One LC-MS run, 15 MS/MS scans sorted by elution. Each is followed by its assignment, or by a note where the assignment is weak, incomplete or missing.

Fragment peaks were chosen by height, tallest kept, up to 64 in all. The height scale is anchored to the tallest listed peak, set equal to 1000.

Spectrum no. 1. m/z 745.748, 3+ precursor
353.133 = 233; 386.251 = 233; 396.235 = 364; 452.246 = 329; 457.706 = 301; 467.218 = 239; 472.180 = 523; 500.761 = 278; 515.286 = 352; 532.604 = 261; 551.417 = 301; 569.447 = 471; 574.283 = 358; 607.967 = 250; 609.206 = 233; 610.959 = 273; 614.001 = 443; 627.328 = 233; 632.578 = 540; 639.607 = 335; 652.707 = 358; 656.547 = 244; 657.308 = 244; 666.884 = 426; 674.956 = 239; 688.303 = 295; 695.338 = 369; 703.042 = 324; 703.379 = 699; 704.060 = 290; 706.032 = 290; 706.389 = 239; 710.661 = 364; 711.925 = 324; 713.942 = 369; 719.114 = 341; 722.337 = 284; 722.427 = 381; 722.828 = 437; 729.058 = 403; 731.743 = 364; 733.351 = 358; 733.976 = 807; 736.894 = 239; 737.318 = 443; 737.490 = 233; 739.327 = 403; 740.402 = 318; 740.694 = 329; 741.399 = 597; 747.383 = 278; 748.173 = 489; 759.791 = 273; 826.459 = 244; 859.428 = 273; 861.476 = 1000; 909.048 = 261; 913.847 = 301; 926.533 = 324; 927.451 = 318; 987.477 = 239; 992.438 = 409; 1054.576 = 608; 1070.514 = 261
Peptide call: KKEEAPSLRPVPPPISGGGYR
Estimated probability: 60%
Other possibilities: none
Ion assignments:
666.88 b12^2
515.29 b4
452.25 y9^2
500.76 y10^2

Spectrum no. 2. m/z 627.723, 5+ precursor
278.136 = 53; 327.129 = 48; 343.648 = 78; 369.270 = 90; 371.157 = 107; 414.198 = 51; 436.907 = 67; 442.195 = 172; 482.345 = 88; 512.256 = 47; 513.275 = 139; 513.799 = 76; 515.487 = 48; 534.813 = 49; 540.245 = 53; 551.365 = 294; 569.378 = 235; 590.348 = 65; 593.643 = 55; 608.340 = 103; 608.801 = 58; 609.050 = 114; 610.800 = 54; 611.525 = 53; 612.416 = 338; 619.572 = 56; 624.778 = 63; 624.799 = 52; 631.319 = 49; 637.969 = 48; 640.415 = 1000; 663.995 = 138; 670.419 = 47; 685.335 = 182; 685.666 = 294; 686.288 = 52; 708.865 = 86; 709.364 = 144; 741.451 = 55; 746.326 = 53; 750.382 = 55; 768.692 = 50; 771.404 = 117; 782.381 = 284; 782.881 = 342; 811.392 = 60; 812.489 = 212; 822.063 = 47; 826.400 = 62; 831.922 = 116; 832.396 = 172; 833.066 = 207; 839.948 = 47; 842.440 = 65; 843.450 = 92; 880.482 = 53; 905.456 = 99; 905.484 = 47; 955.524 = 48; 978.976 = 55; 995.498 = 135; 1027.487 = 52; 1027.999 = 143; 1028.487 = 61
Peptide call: RVIISAPSADAPM(ox)FVM(ox)GVNHEKYNNTLK
Estimated probability: 90%
Other possibilities: none
Modified residues: oxidation on M13 and oxidation on M16 | Residues whose order the peaks leave open: R1-I4, P7-A11, G17-H20, K22-K28
Ion assignments:
640.42 b6
782.88 y13^2 M+1
612.42 a6
551.37 b5-18
685.67 y17^3 M+1
782.38 y13^2
569.38 b5
685.34 y17^3
442.20 internal PSADA
832.40 y22^3
709.36 b20^3
995.50 y17-64^2
831.92 y14^2
371.16 internal PSAD
905.46 y15^2
482.35 b4
708.87 y12^2
750.38 y13-64^2
978.98 y16^2
880.48 y7
1027.49 y17^2

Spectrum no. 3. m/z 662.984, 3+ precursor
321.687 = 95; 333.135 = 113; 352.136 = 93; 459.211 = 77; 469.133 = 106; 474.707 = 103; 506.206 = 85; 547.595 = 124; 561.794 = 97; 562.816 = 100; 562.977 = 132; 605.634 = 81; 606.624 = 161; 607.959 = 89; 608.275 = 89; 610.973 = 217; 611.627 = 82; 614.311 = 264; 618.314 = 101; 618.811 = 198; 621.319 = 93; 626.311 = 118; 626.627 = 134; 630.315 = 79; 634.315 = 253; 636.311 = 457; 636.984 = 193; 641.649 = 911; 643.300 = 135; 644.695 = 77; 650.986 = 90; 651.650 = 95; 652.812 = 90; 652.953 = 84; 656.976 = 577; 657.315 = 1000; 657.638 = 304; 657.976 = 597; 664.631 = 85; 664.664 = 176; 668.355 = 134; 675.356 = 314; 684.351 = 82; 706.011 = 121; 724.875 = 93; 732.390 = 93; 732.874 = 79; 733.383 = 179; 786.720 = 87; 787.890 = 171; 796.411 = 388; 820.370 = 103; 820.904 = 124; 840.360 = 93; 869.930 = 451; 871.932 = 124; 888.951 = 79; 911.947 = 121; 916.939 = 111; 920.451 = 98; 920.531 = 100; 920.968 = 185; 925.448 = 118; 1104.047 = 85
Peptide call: M(ox)TM(ox)QNLNDRLASYLER
Estimated probability: 90%
Other possibilities: none
Modified residues: oxidation on M1 and oxidation on M3 | Residues whose order the peaks leave open: D8-R16
Ion assignments:
657.32 parent-17^3
641.65 parent-64^3
656.98 parent-18^3
869.93 y14^2
796.41 y13^2
675.36 y11^2
618.81 y10^2
787.89 y13-17^2
911.95 y15-17^2
920.45 y15^2
561.79 y9^2
732.39 y12^2

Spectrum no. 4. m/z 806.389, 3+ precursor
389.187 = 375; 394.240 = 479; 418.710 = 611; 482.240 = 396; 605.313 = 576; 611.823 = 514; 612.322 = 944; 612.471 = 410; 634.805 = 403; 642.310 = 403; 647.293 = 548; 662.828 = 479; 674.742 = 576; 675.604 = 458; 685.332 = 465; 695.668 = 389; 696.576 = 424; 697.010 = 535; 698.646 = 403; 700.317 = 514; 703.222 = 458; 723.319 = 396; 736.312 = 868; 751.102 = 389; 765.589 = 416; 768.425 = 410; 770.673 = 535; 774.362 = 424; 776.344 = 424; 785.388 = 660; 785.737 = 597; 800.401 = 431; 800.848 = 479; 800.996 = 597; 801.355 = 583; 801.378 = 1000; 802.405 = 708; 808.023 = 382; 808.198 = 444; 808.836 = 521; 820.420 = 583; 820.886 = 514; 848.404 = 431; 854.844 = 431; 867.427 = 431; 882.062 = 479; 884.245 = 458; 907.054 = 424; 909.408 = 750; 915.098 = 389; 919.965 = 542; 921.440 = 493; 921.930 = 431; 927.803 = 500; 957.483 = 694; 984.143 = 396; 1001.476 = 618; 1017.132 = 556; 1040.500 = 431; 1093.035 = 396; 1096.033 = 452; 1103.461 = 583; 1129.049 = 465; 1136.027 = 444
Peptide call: (pyro)-QKKNEAAINEIM(ox)EDLDTNVDK
Estimated probability: 90%
Other possibilities: none
Modified residues: cyclisation to pyroglutamate on the N-terminus and oxidation on M12 | Residues whose order the peaks leave open: Q1-I8, N9-I11, E13-D16, T17-D20
Ion assignments:
611.82 b11^2
921.44 b16^2
685.33 b12^2
1136.03 b20^2
776.34 y13^2
482.24 b9-17^2

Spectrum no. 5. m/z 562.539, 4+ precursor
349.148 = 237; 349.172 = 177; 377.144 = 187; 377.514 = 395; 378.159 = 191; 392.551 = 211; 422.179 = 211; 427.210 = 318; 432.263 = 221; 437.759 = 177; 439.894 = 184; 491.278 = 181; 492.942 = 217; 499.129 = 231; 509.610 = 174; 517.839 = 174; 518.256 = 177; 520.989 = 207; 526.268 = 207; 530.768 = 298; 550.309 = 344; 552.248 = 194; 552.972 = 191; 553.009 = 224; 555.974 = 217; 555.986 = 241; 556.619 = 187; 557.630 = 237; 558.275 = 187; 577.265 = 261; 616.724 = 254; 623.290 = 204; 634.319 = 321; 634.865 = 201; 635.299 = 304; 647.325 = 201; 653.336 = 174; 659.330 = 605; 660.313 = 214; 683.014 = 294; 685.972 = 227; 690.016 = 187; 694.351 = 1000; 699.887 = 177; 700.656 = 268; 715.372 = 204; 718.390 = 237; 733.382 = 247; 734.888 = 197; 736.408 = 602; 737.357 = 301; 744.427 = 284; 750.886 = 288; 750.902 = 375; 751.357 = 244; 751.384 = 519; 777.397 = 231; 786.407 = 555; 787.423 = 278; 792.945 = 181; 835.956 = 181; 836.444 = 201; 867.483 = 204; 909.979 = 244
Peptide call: TVDNFVALATGEKGFGYKDSK
Estimated probability: 90%
Other possibilities: none
Modified residues: none | Residues whose order the peaks leave open: T1-V2, D3-F5, A9-K18, D19-K21
Ion assignments:
694.35 y13^2
786.41 y15^2
751.38 y14^2 M+1
683.01 y19^3
750.89 y14^2
577.27 b5
557.63 y16^3
777.40 y15-18^2
377.14 internal DNF
558.28 parent-17^4
835.96 y16^2
349.17 y3

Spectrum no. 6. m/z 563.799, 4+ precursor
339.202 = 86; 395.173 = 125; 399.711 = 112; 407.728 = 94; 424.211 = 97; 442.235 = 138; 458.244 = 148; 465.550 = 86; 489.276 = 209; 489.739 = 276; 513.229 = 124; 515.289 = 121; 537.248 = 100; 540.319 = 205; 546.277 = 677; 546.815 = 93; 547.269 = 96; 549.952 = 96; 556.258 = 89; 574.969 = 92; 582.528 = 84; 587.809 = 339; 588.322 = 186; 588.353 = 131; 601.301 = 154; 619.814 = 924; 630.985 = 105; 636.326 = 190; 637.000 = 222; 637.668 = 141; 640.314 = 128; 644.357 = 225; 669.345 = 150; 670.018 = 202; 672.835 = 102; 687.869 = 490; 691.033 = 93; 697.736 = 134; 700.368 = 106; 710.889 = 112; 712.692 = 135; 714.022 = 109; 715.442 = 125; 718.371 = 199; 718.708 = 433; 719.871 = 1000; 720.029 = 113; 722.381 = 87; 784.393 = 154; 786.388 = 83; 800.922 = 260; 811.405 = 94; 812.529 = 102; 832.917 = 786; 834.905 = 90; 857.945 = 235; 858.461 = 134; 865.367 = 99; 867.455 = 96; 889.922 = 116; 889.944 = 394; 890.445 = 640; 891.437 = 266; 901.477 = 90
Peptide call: VFVKNPESLFLLEEM(ox)RER
Estimated probability: 99%
Other possibilities: none
Modified residues: oxidation on M15 | Residues whose order the peaks leave open: E13-R18
Ion assignments:
719.87 y11^2
619.81 y9^2
832.92 y13^2
546.28 y8^2
890.45 y14^2 M+1
687.87 y11-64^2
718.71 y17^3 M+1
889.94 y14^2
489.74 y7^2
800.92 y13-64^2
857.95 y14-64^2
718.37 y17^3
636.33 y15^3
784.39 y12^2
669.35 y16^3
442.24 b8-18^2
588.35 b5
865.37 y6
407.73 b7^2
901.48 b8

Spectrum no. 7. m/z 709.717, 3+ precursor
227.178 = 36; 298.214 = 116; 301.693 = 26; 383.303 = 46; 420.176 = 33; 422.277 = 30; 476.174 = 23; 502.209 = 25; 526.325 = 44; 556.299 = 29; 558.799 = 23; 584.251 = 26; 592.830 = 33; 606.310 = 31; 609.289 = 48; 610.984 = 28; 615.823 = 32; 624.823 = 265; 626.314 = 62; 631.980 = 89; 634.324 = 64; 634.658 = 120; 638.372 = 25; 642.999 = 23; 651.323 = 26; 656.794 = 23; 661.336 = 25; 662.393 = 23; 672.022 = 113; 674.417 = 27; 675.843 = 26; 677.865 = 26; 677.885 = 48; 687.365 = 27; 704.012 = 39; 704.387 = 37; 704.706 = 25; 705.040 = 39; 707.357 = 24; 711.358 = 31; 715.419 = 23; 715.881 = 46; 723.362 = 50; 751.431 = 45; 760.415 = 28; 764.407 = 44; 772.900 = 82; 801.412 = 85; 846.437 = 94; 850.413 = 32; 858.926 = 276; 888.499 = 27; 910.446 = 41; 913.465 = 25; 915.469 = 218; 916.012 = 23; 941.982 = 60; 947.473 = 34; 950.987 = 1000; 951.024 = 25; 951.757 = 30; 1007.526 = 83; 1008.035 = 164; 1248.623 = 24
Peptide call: IIALDGDTKNSTFSELFKK
Estimated probability: 90%
Other possibilities: none
Modified residues: none | Residues whose order the peaks leave open: D7-F13, S14-L16, F17-K19
Ion assignments:
950.99 y17^2
858.93 y15^2
915.47 y16^2
1008.04 y18^2 M+1
634.66 y17^3 M+1
298.21 b3
672.02 y18^3
801.41 y14^2
1007.53 y18^2
772.90 y13^2
634.32 y17^3
941.98 y17-18^2
723.36 b14-18^2
751.43 y6
526.33 b5
227.18 b2
850.41 y15-17^2
606.31 b12-18^2
422.28 y3

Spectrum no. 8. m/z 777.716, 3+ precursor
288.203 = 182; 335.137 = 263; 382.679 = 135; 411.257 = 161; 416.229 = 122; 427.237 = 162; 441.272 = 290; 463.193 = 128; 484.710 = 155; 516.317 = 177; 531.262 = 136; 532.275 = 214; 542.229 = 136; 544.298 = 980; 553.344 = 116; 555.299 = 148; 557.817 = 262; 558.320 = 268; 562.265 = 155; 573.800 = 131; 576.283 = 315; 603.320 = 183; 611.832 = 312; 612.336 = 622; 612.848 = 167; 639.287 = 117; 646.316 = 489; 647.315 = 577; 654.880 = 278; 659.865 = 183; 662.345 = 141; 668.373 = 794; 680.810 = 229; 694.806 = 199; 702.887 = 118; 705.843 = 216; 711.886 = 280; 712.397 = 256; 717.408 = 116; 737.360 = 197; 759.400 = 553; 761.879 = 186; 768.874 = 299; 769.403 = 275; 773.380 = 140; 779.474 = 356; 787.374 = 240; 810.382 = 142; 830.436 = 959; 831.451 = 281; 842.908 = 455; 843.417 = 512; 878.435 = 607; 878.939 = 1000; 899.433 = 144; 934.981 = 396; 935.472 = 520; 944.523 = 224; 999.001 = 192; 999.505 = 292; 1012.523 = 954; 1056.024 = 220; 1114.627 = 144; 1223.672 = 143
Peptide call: GYNQLAYDGKDYLALNEDLR
Estimated probability: 99%
Other possibilities: none
Modified residues: none | Residues whose order the peaks leave open: G1-Y2, D8-Y12, E17-D18, L19-R20
Ion assignments:
878.94 y15^2 M+1
830.44 y7
878.44 y15^2
647.32 b6
759.40 y6
843.42 b15^2
646.32 y5
842.91 y14^2
934.98 y16^2
576.28 b5
999.51 y17^2 M+1
335.14 b3
1056.02 y18^2
532.28 y4
694.81 b12^2
999.00 y17^2
288.20 y2
810.38 b7
463.19 b4

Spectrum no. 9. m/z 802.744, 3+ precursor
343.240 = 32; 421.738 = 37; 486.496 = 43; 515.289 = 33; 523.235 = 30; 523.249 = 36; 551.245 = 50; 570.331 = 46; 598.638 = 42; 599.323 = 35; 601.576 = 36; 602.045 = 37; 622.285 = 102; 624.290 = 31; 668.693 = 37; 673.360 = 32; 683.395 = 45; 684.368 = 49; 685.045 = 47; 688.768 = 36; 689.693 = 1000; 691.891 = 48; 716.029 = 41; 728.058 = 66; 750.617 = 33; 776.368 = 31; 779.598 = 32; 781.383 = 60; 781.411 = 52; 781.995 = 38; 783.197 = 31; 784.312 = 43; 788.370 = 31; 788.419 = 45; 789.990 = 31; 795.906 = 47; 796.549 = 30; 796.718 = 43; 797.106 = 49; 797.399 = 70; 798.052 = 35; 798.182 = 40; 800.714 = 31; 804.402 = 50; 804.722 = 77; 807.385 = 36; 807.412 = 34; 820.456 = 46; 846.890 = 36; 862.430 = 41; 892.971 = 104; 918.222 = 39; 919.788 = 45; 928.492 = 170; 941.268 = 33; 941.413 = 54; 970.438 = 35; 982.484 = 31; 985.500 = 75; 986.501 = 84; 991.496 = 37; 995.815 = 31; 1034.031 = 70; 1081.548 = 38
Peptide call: (pyro)-QDLPNAM(ox)NAAEITDKLGLHSLR
Estimated probability: 60%
Other possibilities: none
Ion assignments:
689.69 y19^3
928.49 y17^2
892.97 y16^2
622.29 b6
985.50 y18^2
1034.03 y19^2
781.41 parent-64^3
551.25 b5
570.33 y10^2
523.25 a5

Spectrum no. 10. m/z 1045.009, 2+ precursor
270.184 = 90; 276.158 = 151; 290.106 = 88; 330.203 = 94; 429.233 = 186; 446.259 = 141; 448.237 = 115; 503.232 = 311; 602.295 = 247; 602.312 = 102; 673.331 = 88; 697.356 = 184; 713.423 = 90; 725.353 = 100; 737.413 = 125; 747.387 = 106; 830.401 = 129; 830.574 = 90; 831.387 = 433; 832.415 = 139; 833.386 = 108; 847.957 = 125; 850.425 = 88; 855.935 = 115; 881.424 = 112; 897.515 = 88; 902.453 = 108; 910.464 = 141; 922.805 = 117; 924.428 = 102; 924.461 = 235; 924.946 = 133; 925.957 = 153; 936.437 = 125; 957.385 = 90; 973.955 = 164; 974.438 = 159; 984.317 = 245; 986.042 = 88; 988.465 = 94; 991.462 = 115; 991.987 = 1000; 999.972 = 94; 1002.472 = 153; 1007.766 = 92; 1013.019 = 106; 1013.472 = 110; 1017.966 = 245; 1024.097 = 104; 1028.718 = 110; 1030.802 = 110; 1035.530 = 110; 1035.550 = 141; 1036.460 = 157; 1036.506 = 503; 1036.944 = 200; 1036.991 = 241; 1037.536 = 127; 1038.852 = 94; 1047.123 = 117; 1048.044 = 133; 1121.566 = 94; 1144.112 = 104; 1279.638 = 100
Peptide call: IQNM(ox)VIDASTYLFEATEK
Estimated probability: 90%
Other possibilities: none
Modified residues: oxidation on M4 | Residues whose order the peaks leave open: I1-Q2, N3-M4, I6-D7, A8-S9, T10-E14, A15-T16, E17-K18
Ion assignments:
1036.51 parent-17^2
503.23 b4
602.30 b5
697.36 b6-18
276.16 y2
830.40 b7
448.24 y4
924.43 y16^2
988.47 b9

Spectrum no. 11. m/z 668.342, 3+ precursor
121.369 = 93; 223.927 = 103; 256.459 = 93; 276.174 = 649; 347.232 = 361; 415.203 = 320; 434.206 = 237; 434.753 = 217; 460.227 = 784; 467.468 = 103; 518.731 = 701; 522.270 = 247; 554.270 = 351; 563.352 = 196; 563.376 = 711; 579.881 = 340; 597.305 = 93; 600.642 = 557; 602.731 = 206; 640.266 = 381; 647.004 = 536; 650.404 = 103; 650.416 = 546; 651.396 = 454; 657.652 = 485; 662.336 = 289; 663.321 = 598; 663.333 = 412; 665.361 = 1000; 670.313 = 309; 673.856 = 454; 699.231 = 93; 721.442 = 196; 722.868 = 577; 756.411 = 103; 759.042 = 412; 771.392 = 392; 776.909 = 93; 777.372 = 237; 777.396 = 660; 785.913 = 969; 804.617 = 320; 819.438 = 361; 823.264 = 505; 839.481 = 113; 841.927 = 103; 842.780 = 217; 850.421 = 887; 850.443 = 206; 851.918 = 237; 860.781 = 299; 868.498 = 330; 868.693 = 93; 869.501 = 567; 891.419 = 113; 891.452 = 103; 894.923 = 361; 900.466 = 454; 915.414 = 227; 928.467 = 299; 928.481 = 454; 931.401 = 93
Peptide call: FGVEQNVDM(ox)VFASFIRK
Estimated probability: 90%
Other possibilities: none
Modified residues: oxidation on M9 | Residues whose order the peaks leave open: G2-V3, Q5-V10, F14-K17
Ion assignments:
785.91 y13^2
850.42 y14^2
563.38 y4
777.40 y13-17^2
276.17 a3
647.00 parent-64^3
868.50 y7
415.20 b4-18
928.47 y16^2
662.34 parent-18^3
434.75 y7^2
721.44 y6
650.40 y5
841.93 y14-17^2
891.45 y15-17^2
776.91 y13-18^2

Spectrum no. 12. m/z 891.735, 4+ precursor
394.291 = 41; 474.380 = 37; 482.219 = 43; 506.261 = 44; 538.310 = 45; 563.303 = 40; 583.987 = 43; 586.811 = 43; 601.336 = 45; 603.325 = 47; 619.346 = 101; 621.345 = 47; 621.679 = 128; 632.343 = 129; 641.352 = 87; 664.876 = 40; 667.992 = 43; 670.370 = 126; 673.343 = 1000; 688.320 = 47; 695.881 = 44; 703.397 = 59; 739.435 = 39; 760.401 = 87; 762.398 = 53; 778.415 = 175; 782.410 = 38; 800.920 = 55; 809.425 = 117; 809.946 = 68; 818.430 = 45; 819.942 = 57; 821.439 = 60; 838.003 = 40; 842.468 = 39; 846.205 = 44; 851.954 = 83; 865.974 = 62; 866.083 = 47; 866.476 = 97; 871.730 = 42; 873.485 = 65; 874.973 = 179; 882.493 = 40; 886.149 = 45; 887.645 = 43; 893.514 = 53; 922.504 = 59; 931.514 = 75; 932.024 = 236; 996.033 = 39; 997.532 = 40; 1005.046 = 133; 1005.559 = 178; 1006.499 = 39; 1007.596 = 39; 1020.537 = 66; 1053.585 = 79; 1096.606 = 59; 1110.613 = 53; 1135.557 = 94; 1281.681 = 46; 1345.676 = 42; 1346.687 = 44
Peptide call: YLQTLTTIAAEKNSTIIFPLPIDM(ox)LQAIM(ox)GPK
Estimated probability: 99%
Other possibilities: none
Modified residues: oxidation on M24 and oxidation on M29 | Residues whose order the peaks leave open: Y1-L2, Q3-T4, I8-A9, A10-T15, P21-I22, D23-M24, A27-K32
Ion assignments:
673.34 y12^2
874.97 b16^2
1005.56 b9
778.42 y14^2
1005.05 b18^2
632.34 y6
809.43 b15-18^2
619.35 b5
866.48 b16-18^2 M+1
1135.56 y10
760.40 y7
851.95 y15^2
1053.59 b19^2
931.51 b17^2
873.49 y8
865.97 b16-18^2
821.44 b7
922.50 b17-18^2
1096.61 y30^3
1281.68 y12-64
601.34 b5-18
818.43 b15^2
1346.69 y12 M+1
506.26 b4
1345.68 y12
996.03 b18-18^2

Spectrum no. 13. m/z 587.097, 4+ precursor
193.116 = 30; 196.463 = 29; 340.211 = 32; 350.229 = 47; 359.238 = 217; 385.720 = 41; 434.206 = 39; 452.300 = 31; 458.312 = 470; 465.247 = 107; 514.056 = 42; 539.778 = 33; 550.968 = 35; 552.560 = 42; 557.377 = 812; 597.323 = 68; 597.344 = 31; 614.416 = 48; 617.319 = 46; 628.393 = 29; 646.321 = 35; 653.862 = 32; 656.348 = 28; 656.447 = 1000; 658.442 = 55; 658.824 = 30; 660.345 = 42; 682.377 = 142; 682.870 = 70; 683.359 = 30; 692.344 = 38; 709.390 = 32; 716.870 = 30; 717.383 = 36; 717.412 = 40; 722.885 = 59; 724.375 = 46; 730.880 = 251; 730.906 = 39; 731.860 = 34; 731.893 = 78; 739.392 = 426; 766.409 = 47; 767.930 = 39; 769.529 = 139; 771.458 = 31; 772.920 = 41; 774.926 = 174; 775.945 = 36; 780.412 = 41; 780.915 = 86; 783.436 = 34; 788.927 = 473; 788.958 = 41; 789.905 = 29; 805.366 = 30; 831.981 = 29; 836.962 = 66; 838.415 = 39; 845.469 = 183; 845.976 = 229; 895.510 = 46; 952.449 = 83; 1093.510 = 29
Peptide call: LHVDPENFKLLGNVLVVVLAR
Estimated probability: 99%
Other possibilities: none
Modified residues: none | Residues whose order the peaks leave open: L1-D4, P5-F8, K9-L10, L19-R21
Ion assignments:
656.45 y6
557.38 y5
788.93 b14^2
458.31 y4
739.39 b13^2
730.88 b13-17^2
845.98 b15^2 M+1
359.24 y3
845.47 b15^2
682.38 b12^2
769.53 y7
465.25 b4
952.45 b8
597.32 b10^2
836.96 b15-17^2
780.41 b14-17^2
653.86 b11^2

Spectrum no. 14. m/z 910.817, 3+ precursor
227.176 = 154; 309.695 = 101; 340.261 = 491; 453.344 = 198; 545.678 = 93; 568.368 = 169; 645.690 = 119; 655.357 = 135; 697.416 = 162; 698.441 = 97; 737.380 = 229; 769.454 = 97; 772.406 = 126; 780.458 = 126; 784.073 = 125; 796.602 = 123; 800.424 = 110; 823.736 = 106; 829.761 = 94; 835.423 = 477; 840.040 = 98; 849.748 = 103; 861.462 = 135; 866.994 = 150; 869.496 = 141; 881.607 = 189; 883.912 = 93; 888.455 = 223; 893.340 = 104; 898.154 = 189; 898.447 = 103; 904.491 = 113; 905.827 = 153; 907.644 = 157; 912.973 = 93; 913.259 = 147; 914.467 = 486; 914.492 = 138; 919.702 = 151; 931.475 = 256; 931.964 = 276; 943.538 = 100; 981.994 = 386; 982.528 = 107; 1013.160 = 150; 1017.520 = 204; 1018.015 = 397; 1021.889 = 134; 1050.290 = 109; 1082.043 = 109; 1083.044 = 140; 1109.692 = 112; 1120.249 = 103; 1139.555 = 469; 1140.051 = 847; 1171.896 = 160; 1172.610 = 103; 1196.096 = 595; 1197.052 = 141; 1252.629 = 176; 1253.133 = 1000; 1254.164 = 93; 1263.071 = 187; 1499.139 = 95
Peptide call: ILLLDEATSALDTESEKVVQEALDK
Estimated probability: 90%
Other possibilities: none
Modified residues: none | Residues whose order the peaks leave open: S9-K25
Ion assignments:
1140.05 y21^2 M+1
1196.10 y22^2
340.26 b3
835.42 y23^3
1139.56 y21^2
1018.02 y19^2 M+1
981.99 y18^2
931.48 y17^2
1017.52 y19^2
453.34 b4
1252.63 y23^2
568.37 b5
697.42 b6
227.18 b2
869.50 b8
1082.04 y20^2

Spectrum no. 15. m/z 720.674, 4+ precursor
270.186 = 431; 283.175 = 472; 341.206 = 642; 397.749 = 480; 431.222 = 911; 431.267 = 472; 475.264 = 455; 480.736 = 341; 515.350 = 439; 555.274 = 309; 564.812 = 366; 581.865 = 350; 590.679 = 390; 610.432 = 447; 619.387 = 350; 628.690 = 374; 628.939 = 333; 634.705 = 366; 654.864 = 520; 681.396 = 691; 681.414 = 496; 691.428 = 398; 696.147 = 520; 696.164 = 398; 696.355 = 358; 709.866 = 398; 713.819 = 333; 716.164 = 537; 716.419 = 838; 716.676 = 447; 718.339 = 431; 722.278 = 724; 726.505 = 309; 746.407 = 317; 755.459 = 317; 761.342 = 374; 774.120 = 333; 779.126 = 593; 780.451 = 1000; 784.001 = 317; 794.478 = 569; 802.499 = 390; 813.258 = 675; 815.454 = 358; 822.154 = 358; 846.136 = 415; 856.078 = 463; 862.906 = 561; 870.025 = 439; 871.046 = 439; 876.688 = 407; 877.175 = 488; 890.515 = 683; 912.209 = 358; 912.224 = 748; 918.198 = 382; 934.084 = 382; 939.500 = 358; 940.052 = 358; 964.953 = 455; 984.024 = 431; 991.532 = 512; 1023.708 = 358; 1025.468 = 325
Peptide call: VIGFKPEEIQTAYKILAAILHLGNLK
Estimated probability: 90%
Other possibilities: none
Modified residues: none | Residues whose order the peaks leave open: V1-G3, F4-K5, P6-Q10, T11-A12, Y13-I15, L16-A17, A18-I19, H21-L22, G23-K26
Ion assignments:
716.42 parent-17^4
681.40 y6
341.21 y6^2
779.13 y21^3
794.48 y7
716.16 parent-18^4
397.75 y7^2
431.27 y4
716.68 parent-17^4 M+1
870.03 y16^2
270.19 b3
634.71 b17^3
581.87 y11^2
784.00 y14^2

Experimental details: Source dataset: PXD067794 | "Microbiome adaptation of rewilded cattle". Organism: Bos taurus. Recorded for this sample: material: feces; setting: rewilded free-ranging herd, forest and coastal foraging; extract: microbial cell protein, in-gel tryptic digest. Cleaved with trypsin. Data acquired on timsTOF Pro.